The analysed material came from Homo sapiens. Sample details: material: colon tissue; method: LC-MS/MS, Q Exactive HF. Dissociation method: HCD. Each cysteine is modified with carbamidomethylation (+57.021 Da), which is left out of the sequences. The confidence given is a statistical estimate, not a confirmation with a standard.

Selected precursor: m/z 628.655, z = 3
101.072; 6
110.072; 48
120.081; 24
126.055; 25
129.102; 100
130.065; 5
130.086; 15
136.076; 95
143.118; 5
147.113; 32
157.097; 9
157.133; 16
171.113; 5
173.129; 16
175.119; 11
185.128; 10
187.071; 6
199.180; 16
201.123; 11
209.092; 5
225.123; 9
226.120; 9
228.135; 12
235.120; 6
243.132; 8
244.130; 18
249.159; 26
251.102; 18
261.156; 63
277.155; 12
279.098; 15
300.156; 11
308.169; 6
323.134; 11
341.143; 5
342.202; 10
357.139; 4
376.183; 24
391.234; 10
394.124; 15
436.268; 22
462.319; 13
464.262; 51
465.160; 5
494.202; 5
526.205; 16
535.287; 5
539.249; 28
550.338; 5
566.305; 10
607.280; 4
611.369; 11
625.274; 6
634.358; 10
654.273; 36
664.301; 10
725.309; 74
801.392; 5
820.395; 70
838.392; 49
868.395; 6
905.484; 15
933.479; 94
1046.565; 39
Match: GVAVHPSGDIIIADYDNK - confident
Modifications: none | Chemical formula: C83H130N22O28 | Monoisotopic mass: 1882.9425 Da | Cleavages seen: 12 of 17 | Source protein: Tripartite motif-containing protein 2 (TRIM2, Q9C040) | Precursor neutral mass: 1882.943 Da
Peak labels:
imm(H)	110.072
a2	129.102
y1-NH3	130.086
imm(Y)	136.076
internal VA-CO	143.118
y1	147.113
b2	157.097
internal IA-CO	157.133
internal VA	171.113
internal IA	185.128
internal AD	187.071
b3	228.135
internal HP	235.120
y2-NH3	244.130
internal DY-CO	251.102
y2	261.156
internal DY	279.098
internal IAD	300.156
internal AVH	308.169
internal DII	342.202
internal PSGD	357.139
y3	376.183
internal DYD	394.124
a5	436.268
b5	464.262
internal ADYD	465.160
y4	539.249
y5	654.273
y6	725.309
b9	820.395
y7	838.392
a10	905.484
b10	933.479
b11	1046.565